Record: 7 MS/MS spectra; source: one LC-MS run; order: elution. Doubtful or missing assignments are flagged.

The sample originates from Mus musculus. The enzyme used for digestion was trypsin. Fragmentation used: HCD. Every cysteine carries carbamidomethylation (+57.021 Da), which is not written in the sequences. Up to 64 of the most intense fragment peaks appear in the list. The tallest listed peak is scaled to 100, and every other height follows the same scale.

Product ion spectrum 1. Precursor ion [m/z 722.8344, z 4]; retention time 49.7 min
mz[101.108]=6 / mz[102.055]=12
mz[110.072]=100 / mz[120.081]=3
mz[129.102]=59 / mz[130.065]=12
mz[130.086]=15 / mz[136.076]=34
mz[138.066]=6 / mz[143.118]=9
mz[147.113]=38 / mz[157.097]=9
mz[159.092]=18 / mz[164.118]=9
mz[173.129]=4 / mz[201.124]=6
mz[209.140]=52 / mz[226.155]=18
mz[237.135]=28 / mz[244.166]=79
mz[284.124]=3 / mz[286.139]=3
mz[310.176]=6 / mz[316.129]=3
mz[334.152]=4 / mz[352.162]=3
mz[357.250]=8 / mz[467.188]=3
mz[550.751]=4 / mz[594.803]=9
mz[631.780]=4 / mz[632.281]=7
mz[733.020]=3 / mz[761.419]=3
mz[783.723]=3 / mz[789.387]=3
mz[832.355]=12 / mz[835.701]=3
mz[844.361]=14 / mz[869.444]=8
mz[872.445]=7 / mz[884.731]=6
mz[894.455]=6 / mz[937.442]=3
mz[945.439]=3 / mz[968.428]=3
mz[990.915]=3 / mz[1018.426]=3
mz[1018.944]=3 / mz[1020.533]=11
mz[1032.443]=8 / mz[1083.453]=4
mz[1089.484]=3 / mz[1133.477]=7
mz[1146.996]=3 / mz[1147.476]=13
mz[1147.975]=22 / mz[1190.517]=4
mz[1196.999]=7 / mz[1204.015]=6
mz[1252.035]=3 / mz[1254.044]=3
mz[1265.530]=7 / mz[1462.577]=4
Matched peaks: y_1 +K (147.113); y_2 +P (244.166); y_3 +L (357.250); y_10^2 (594.803); b_2 +HV (237.135); b_3 +D (352.162); b_4 +D (467.188); b_10^2 (631.780); b_21^2 (1265.530); y_1-H2O (129.102); y_1-NH3 (130.086); y_2-H2O (226.155); b_3-H2O (334.152); a_2 (209.140); EW internal (316.129); Imm-K (101.108); Imm-E (102.055); Imm-H (110.072); Imm-Y (136.076); Imm-W (159.092); b_10^2+i (632.281)
Rank 1: HVDDQGRQYYYSADGSRSEWELPK isolated at M+2
Confidence in the match: fairly high
Protein match: Rho GTPase-activating protein 12 (Arhgap12, Q8C0D4)
Protein's organism: Mus musculus
Neutral mass: 2887.308 Da (M+2 peak)

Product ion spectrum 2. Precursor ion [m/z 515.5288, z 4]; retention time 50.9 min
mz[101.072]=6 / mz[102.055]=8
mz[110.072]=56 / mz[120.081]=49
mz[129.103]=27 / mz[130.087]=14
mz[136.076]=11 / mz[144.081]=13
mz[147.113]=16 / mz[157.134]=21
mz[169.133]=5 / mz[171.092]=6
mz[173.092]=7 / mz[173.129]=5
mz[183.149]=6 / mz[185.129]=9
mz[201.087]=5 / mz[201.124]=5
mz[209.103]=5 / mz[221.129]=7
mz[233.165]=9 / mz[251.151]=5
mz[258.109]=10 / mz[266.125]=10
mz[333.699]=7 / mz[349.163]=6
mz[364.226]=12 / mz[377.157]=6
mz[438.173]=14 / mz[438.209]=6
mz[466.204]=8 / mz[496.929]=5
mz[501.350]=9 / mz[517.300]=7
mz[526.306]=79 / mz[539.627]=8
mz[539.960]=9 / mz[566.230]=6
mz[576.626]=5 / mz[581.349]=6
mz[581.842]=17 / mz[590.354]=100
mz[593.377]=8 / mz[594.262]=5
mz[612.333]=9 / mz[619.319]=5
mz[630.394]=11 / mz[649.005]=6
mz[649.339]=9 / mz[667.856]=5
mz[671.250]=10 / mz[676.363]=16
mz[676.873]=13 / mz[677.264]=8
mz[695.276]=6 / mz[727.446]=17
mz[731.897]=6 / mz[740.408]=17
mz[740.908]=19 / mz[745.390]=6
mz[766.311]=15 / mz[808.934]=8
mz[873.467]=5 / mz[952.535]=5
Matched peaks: y_1 +K (147.113); y_9^2 (590.354); y_12^2 +QGD (740.408); y_13^2 +H (808.934); y_13^3 (539.627); y_17^3 (649.005); b_2 +IA (185.129); y_1-H2O (129.103); y_1-NH3 (130.087); y_7-NH3 (952.535); y_9-H2O^2 (581.349); y_9-NH3^2 (581.842); y_12-NH3^2 (731.897); a_2 (157.134); AE-CO internal (173.092); LS-CO internal (173.129); AE internal (201.087); LS internal (201.124); AH internal (209.103); AEG internal (258.109); HQ internal (266.125); HQGD internal (438.173); Imm-Q (101.072); Imm-E (102.055); Imm-H (110.072); Imm-F (120.081); Imm-Y (136.076); y_13^3+i (539.960); y_17^3+i (649.339); y_12^2+i (740.908)
Rank 1: IAEGAHQGDPLSRYIFRK isolated at M+1
Confidence in the match: fairly high
Protein match: N-acetyl-D-glucosamine kinase (Nagk, Q9QZ08)
Protein's organism: Mus musculus
Neutral mass: 2058.086 Da (M+1 peak)

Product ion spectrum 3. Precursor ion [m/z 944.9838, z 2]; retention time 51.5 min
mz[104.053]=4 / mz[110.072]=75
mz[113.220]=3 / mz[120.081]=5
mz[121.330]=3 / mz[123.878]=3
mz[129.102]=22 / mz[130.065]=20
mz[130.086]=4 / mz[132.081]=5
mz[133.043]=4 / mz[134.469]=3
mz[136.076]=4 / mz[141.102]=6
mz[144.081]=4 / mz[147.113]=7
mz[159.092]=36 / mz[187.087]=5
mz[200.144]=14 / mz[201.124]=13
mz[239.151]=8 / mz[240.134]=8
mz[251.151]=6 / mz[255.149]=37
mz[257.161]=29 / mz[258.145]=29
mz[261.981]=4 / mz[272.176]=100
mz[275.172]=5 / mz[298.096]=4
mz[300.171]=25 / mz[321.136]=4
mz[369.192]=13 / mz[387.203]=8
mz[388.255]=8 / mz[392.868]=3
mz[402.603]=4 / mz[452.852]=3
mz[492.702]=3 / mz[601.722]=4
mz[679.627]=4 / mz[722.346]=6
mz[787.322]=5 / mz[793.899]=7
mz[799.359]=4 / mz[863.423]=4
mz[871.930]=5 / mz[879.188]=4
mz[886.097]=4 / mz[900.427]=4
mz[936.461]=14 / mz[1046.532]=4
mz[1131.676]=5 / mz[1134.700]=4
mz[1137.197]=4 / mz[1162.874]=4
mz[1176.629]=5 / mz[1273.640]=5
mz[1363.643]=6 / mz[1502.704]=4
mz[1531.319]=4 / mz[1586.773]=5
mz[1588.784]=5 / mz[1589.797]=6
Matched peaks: y_1 +K (147.113); y_2 +Q (275.172); y_3 +L (388.255); y_13 (1588.784); b_2 +WI (300.171); b_3 +S (387.203); b_11 (1363.643); y_1-H2O (129.102); y_1-NH3 (130.086); y_2-H2O (257.161); y_2-NH3 (258.145); b_3-H2O (369.192); a_2 (272.176); IS internal (201.124); HL internal (251.151); CH internal (298.096); Imm-M (104.053); Imm-H (110.072); Imm-C(cam) (133.043); Imm-W (159.092); y_13+i (1589.797)
Rank 1: WISIMTERSVCHLQK isolated at M+1
Confidence in the match: fairly high
Protein match: Annexin A2 (Anxa2, P07356)
Protein's organism: Mus musculus
Neutral mass: 1887.953 Da (M+1 peak)

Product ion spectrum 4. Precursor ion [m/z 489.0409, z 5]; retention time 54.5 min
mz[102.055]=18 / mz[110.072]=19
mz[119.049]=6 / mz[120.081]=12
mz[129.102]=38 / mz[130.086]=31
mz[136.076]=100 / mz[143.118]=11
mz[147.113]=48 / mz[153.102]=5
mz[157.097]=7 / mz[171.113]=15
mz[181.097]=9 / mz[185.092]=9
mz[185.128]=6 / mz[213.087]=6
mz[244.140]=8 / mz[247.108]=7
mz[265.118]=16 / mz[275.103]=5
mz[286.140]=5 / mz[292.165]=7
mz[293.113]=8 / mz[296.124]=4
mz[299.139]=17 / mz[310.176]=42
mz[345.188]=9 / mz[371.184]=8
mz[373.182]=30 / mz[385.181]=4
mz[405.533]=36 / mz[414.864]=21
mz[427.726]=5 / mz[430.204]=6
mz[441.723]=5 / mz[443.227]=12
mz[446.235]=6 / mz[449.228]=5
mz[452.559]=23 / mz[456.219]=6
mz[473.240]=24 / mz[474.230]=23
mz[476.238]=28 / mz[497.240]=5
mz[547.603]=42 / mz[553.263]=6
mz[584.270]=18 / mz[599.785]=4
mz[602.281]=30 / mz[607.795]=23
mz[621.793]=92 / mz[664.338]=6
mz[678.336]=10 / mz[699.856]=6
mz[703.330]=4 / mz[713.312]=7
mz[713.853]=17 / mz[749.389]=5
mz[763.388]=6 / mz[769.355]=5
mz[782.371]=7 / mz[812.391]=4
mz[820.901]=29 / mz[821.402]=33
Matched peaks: y_1 +K (147.113); y_2 +Y (310.176); y_3 +Y (473.240); y_4 +E (602.281); y_5 +T (703.330); b_2 +RS (244.140); b_3 +E (373.182); b_4 +T (474.230); b_9^2 (553.263); b_10^2 +H (621.793); b_10^3 (414.864); b_11^2 +L (678.336); b_11^3 (452.559); b_12^2 +A (713.853); b_12^3 (476.238); b_13^2 +V (763.388); b_14^2 +D (820.901); b_14^3 (547.603); y_1-H2O (129.102); y_1-NH3 (130.086); y_2-H2O (292.165); y_4-H2O (584.270); y_6-H2O (782.371); b_4-H2O (456.219); b_14-NH3^2 (812.391); a_3 (345.188); a_4 (446.235); AV-CO internal (143.118); AV internal (171.113); DP-CO internal (185.092); LA internal (185.128); DP internal (213.087); EY-CO internal (265.118); EY-H2O internal (275.103); AVD internal (286.140); EY internal (293.113); PFARCH internal (769.355); Imm-E (102.055); Imm-H (110.072); Imm-F (120.081); Imm-Y (136.076); b_14^2+i (821.402)
Rank 1: RSETPFARCHLAVDPTEYYK isolated at M+1
Confidence in the match: high
Protein match: Mucin-2 (Muc2, Q80Z19)
Protein's organism: Mus musculus
Neutral mass: 2440.168 Da (M+1 peak)

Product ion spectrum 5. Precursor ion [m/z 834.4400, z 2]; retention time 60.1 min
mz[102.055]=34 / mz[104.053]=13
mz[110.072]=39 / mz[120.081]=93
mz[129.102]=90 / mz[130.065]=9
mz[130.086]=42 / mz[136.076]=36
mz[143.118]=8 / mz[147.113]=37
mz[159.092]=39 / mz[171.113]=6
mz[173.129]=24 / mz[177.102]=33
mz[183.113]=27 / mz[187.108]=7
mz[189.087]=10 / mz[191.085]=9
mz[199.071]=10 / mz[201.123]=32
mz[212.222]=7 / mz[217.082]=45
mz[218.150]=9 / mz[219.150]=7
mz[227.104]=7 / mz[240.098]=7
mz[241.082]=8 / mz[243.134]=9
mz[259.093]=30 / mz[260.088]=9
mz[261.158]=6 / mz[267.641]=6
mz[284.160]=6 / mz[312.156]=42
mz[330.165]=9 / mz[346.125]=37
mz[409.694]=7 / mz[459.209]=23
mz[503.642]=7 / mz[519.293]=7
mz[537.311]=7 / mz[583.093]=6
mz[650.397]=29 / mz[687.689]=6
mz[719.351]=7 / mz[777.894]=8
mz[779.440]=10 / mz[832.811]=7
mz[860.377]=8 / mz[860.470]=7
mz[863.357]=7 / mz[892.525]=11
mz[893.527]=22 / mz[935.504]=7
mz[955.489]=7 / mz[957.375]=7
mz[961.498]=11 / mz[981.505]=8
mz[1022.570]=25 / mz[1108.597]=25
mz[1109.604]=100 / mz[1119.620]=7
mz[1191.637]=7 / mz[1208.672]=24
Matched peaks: y_1 +K (147.113); y_4 +RSF (537.311); y_5 +L (650.397); y_6 +E (779.440); y_7 +L (892.525); y_9 +SE (1108.597); b_2 +LS (201.123); b_3 +E (330.165); b_4 +E (459.209); y_1-H2O (129.102); y_1-NH3 (130.086); b_2-H2O (183.113); b_3-H2O (312.156); a_2 (173.129); SEE internal (346.125); Imm-E (102.055); Imm-F (120.081); y_7+i (893.527); y_9+i (1109.604)
Rank 1: LSEEVSELELRSFK isolated at M+2
Confidence in the match: high
Protein match: Caspase-8 (Casp8, O89110)
Protein's organism: Mus musculus
Neutral mass: 1666.865 Da (M+2 peak)

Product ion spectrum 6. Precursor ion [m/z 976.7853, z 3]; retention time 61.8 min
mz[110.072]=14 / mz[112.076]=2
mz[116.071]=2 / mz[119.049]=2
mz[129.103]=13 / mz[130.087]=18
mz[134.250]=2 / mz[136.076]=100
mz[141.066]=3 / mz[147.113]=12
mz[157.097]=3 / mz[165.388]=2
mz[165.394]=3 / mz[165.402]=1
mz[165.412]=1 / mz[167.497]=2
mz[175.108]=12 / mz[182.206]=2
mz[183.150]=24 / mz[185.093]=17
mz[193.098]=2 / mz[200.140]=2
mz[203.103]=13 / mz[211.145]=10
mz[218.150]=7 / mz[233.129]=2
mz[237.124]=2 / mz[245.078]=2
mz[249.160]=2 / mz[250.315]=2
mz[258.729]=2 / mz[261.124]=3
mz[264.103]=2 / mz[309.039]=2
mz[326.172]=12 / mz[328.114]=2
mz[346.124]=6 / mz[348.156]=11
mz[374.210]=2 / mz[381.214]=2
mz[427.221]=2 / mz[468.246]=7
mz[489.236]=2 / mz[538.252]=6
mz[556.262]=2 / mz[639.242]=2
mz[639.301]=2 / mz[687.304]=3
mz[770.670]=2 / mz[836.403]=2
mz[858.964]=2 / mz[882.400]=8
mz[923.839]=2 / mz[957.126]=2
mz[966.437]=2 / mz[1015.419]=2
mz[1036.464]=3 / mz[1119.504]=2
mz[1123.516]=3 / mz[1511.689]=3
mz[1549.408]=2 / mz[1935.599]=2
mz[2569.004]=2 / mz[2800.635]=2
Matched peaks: y_1 +K (147.113); y_2 +A (218.150); y_3 +Y (381.214); y_4 +S (468.246); y_10 (1123.516); y_14 (1511.689); y_16^2 +HN(+0.98) (882.400); y_20^2 (1119.504); b_2 +TT (203.103); y_1-H2O (129.103); y_1-NH3 (130.087); y_2-H2O (200.140); b_2-H2O (185.093); b_3-H2O (348.156); a_2 (175.108); PI-CO internal (183.150); PI internal (211.145); YP-CO internal (233.129); DE internal (245.078); YP internal (261.124); PID internal (326.172); DET-H2O internal (328.114); DET internal (346.124); YPI internal (374.210); YPID internal (489.236); PIDET internal (556.262); PIDETM internal (687.304); Imm-H (110.072); Imm-Y (136.076)
Rank 1: TTYPIDETMIHN(+0.98)GPPHSSNFGYSYAK
Confidence in the match: medium
Alternatives: TTYPIDETMIHNGPPHSSNFGYSYAK isolated at M+1 (very low)
Protein match: GDP-L-fucose synthase (Gfus, P23591)
Protein's organism: Mus musculus
Neutral mass: 2927.334 Da

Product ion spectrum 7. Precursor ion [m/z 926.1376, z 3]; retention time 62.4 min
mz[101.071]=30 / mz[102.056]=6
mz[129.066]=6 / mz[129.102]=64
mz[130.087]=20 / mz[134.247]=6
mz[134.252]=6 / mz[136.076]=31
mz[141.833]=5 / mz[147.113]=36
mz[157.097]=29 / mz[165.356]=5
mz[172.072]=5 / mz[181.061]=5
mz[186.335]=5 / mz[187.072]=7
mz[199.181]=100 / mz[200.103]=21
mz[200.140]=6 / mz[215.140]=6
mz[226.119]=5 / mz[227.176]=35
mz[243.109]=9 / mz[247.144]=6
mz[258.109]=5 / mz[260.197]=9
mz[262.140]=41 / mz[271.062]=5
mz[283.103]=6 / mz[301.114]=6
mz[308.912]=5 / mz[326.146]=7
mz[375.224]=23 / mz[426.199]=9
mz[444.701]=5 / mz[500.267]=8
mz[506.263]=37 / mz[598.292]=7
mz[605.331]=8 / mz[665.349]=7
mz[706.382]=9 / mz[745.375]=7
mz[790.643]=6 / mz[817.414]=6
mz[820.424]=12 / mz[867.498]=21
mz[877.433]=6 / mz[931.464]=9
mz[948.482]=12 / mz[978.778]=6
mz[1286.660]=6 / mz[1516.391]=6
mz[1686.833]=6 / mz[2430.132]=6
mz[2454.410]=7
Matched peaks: y_1 +K (147.113); y_2 +D (262.140); y_3 +L (375.224); y_4 +M (506.263); y_5 +V (605.331); y_6 +T (706.382); y_7 +N (820.424); y_8 +Q (948.482); y_13^2 (745.375); b_2 +IL (227.176); y_1-H2O (129.102); y_1-NH3 (130.087); y_8-NH3 (931.464); a_2 (199.181); GN internal (172.072); EG internal (187.072); AQ internal (200.103); NQ internal (243.109); QE internal (258.109); EGN-H2O internal (283.103); EGN internal (301.114); Imm-Q (101.071); Imm-E (102.056)
Rank 1: ILENAQRFNQAQEGNIQNTVMLDK isolated at M+2
Confidence in the match: fairly high
Protein match: Signal transducer and activator of transcription 1 (Stat1, P42225)
Protein's organism: Mus musculus
Neutral mass: 2775.391 Da (M+2 peak)